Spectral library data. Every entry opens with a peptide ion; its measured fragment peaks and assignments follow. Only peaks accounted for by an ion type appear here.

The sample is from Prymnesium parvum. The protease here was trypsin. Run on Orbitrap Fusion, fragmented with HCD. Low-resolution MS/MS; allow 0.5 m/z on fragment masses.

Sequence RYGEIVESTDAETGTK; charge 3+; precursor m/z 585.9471
```
136.0[4] imm(Y);
147.1[7] y_1;
189.2[4] b_3++;
248.2[6] y_2;
305.3[8] y_3;
406.3[22] y_4;
478.3[4] a_4;
506.3[45] b_4;
535.3[8] y_5;
536.2[4] y_5 isotope;
591.3[11] a_5;
606.2[18] y_6;
619.4[100] b_5;
690.5[13] y_13++ or a_6;
718.4[48] b_6;
721.3[38] y_7;
822.5[13] y_8;
847.5[24] b_7;
909.3[24] y_9;
934.6[6] b_8;
1038.5[13] y_10
```
Posterior probability: 99%

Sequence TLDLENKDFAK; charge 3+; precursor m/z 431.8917
```
120.1[52] imm(F);
129.1[28] y_1-H2O;
147.2[26] y_1;
183.2[40] y_3++;
187.2[90] a_2;
201.2[100] y_2-NH3;
215.2[10] b_2;
218.1[9] y_2;
365.3[11] y_3;
480.3[9] y_4;
540.3[4] y_9++;
608.4[6] y_5;
722.4[11] y_6;
723.4[4] y_6 isotope;
851.5[13] y_7
```
Posterior probability: 99%

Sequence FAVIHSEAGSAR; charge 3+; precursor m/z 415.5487
```
120.1[100] imm(F);
157.2[5] y_1-H2O;
175.1[11] y_1;
191.1[11] a_2;
201.1[3] b_2-H2O;
219.1[4] b_2;
231.2[4] y_5++;
390.2[5] y_4;
407.6[10] y_8++;
461.3[10] y_5;
590.3[8] y_6;
659.4[4] y_7-H2O;
677.4[27] y_7;
814.4[16] y_8;
927.5[2] y_9
```
Posterior probability: 99%